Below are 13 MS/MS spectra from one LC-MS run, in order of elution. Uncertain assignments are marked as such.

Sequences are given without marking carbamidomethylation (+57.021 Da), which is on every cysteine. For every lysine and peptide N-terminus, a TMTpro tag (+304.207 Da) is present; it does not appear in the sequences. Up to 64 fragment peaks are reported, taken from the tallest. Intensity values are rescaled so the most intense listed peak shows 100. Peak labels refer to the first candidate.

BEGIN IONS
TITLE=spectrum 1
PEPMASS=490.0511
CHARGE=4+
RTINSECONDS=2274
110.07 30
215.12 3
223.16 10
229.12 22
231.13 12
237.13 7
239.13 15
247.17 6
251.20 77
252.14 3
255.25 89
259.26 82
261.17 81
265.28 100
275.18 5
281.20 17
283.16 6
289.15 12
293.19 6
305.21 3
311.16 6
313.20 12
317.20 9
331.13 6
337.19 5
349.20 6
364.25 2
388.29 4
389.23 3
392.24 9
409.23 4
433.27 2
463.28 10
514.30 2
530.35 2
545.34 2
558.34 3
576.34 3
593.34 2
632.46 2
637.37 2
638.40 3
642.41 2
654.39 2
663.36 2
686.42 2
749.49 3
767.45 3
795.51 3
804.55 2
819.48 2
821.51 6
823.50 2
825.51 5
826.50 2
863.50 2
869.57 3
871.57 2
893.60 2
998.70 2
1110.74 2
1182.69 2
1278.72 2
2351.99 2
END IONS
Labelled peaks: no ion series assigned
Suggested sequence: unidentified

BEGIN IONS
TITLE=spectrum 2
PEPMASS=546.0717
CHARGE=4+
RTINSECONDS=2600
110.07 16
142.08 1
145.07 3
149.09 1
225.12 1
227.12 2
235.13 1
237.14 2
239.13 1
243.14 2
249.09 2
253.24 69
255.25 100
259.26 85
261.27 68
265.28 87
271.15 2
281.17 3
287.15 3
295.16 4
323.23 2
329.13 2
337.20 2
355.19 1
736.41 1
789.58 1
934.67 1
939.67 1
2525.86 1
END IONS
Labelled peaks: no ion series assigned
Suggested sequence: no peptide assigned

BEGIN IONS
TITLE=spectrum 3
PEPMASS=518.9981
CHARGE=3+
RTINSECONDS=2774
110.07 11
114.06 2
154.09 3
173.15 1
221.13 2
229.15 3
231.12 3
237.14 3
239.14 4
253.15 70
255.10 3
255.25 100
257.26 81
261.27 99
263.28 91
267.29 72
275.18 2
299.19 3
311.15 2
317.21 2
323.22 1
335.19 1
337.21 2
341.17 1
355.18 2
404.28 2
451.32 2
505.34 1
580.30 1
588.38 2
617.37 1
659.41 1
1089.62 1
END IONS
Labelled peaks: no ion series assigned
Suggested sequence: unassigned

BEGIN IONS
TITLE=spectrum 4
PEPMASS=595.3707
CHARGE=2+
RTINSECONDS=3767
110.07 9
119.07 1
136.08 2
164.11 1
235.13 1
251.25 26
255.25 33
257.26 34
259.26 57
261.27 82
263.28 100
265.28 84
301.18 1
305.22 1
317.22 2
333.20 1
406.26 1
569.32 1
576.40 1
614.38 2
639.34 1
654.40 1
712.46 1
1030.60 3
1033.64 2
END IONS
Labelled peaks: no ion series assigned
Suggested sequence: unknown

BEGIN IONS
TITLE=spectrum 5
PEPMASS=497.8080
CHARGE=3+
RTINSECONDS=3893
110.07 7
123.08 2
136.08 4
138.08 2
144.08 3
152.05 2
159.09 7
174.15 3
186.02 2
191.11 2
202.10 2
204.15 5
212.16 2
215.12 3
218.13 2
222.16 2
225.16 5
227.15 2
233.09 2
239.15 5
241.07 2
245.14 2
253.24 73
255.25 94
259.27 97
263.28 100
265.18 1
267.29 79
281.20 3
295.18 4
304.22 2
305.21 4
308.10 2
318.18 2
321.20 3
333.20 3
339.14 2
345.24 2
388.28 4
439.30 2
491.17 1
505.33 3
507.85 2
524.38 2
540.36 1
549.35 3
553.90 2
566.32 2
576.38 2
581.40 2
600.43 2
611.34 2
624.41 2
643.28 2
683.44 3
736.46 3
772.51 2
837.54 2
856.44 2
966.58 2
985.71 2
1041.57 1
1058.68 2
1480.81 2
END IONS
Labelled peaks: no ion series assigned
Suggested sequence: no reliable match

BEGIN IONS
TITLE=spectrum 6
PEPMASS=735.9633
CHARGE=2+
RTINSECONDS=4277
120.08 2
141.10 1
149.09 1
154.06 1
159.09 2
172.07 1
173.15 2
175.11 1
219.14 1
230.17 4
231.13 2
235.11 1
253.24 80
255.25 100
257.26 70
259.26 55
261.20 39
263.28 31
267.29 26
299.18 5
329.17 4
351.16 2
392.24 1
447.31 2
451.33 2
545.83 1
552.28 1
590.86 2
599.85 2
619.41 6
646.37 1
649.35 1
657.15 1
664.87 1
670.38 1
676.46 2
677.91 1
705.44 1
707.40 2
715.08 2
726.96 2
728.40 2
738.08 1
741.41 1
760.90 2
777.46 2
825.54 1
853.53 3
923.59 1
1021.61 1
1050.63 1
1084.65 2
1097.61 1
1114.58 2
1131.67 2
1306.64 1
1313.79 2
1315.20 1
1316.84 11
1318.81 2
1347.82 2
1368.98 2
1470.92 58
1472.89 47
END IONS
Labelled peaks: no ion series assigned
Suggested sequence: not identified

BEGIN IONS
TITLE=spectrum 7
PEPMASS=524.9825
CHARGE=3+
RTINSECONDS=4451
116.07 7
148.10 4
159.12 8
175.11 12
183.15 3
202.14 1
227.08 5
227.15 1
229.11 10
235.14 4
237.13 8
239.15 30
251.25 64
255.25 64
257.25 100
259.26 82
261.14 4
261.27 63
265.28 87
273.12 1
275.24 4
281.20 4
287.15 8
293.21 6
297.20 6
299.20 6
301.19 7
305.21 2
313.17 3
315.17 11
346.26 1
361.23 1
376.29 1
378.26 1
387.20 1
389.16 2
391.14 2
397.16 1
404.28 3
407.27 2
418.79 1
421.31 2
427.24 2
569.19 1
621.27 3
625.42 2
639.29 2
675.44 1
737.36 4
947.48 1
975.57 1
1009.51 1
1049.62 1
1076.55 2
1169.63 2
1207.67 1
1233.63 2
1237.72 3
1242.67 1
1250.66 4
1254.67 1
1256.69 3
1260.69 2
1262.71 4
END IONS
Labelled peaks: no ion series assigned
Suggested sequence: no confident match

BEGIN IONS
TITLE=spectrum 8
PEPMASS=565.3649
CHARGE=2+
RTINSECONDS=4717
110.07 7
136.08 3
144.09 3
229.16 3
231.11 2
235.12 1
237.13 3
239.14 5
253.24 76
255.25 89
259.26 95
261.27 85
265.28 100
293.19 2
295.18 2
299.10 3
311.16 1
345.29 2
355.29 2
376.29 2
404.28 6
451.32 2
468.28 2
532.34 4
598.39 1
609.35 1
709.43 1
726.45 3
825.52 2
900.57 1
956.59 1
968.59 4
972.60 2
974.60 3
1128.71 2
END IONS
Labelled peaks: no ion series assigned
Suggested sequence: no reliable match

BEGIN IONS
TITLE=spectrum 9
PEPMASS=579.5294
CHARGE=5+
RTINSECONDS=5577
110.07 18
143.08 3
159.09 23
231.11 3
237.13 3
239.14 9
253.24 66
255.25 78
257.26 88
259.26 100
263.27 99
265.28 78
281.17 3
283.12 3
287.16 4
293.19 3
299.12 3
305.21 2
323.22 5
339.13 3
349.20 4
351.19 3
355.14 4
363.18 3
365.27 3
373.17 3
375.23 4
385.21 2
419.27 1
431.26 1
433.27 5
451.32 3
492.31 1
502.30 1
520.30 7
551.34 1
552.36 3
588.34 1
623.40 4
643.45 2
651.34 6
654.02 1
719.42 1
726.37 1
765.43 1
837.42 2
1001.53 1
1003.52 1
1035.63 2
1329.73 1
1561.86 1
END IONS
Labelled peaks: no ion series assigned
Suggested sequence: no confident match

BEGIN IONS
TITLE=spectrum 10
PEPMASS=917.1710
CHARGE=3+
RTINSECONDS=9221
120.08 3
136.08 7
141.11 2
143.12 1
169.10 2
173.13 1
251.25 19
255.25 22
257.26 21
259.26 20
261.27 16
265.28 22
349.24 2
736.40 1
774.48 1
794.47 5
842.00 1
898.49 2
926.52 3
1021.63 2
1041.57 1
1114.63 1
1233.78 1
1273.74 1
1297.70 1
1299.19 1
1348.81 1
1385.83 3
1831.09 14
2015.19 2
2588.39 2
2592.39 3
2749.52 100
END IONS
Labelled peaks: no ion series assigned
Suggested sequence: none found

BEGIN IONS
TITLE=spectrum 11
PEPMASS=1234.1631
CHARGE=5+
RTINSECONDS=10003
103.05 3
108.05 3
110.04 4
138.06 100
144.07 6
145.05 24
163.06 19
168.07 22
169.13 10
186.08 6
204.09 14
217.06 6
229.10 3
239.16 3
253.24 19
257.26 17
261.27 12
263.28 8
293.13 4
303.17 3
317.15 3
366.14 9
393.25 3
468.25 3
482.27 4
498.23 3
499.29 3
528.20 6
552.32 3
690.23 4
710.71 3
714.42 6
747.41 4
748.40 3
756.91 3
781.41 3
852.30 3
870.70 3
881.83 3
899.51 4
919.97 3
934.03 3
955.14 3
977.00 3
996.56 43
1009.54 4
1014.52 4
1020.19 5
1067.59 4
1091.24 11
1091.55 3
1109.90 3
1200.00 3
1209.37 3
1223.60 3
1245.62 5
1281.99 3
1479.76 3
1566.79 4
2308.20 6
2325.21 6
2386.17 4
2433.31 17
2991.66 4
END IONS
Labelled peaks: no ion series assigned
Suggested sequence: unknown

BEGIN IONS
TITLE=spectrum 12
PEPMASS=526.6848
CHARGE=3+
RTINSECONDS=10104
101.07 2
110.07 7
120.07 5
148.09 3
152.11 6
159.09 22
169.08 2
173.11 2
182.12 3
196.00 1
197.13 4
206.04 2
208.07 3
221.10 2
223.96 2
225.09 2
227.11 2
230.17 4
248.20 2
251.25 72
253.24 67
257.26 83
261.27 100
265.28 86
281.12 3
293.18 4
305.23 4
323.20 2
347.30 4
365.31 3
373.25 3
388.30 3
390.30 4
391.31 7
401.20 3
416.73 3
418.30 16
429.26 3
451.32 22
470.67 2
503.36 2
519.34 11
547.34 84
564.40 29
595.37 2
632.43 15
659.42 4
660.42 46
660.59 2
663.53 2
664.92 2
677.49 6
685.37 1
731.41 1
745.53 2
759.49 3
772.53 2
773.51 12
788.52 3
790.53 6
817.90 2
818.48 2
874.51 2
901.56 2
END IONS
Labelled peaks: 390.30: a1, 418.30: b1, 451.32: y1, 519.34: a2, 547.34: b2, 564.40: y2, 632.43: a3, 660.42: b3, 677.49: y3, 773.51: b4, 788.52: y4-NH3, 901.56: b5
Suggested sequence: LEILQIIK - fairly high, 90%

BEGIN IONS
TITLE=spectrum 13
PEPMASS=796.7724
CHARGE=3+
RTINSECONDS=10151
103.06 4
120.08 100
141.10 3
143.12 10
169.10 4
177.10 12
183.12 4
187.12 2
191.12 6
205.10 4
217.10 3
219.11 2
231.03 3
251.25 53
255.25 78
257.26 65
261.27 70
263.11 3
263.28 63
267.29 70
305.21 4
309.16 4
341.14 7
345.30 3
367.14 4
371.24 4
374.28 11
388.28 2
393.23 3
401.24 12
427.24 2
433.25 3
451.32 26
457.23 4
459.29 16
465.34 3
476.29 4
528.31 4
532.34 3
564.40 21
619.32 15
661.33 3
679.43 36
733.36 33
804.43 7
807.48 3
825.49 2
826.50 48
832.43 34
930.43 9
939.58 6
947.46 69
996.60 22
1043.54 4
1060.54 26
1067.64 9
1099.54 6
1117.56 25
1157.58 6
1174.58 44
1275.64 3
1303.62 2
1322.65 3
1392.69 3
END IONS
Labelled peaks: 120.08: Imm-F, 177.10: int. GF-CO, 205.10: int. GF, 219.11: int. FA, 374.28: a1, 451.32: y1, 459.29: b2, 564.40: y2, 619.32: b3, 679.43: y3, 733.36: b4, 804.43: a5, 826.50: y4, 832.43: b5, 930.43: b6-NH3, 939.58: y5, 947.46: b6, 996.60: y6, 1060.54: b7, 1067.64: y7, 1099.54: b8-H2O, 1117.56: b8, 1174.58: b9, 1392.69: b11
Suggested sequence: PGCNVDLGGFAGLFDLK - fairly high, 90%

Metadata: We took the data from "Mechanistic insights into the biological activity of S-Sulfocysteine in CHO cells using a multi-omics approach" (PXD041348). The sample was prepared from Cricetulus griseus. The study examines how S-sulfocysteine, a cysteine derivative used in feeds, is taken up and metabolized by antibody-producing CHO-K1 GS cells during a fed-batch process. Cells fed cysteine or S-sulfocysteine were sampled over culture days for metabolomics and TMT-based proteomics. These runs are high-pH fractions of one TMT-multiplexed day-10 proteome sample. Experimental condition: run type: fraction series; strain: CHO-K1 GS; material: cells; extract: tryptic peptides, high pH reversed-phase fraction; fraction: fraction 4. enzyme=trypsin. Instrument used: timsTOF Pro.